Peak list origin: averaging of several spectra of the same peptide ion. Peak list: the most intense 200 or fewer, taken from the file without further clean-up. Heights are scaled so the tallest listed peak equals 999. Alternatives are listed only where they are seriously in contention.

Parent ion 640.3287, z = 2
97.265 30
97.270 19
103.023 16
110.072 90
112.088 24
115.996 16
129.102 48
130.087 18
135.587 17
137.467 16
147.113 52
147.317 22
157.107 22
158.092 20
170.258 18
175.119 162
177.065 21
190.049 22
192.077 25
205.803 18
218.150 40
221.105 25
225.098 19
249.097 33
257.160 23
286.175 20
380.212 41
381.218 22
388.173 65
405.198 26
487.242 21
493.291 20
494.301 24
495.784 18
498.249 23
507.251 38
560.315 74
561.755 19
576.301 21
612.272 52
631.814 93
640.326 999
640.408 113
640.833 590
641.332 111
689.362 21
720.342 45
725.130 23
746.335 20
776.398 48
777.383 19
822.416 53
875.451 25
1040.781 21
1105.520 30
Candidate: Q[-17.0265]HRVSEGQTVR
Assignment confidence: 99%
Runners-up: none close
Modified residues: cyclisation to pyroglutamate on Q1
Calculated mass: 1278.6429 Da
Backbone bonds with an ion: 7 of 10
Taxon: Escherichia coli
Labelled peaks: 640.326 -> p++ | 640.833 -> p++ isotope | 175.119 -> y1 | 641.332 -> p++ 2nd isotope | 631.814 -> p-NH3++ | 110.072 -> immonium H | 560.315 -> y5 | 388.173 -> b3-NH3 | 776.398 -> y7 | 720.342 -> b6 | 249.097 -> b2 | 1105.520 -> b10 | 405.198 -> b3 | 875.451 -> y8 | 221.105 -> a2 | 112.088 -> immonium R-NH3 | 257.160 -> y2-NH3 | 157.107 -> y1-H2O | 689.362 -> y6 | 487.242 -> b4-NH3 | 576.301 -> y10-NH3++ | 158.092 -> y1-NH3 | 777.383 -> b7

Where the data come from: The sample was obtained from Escherichia coli. Precursors were fragmented using HCD.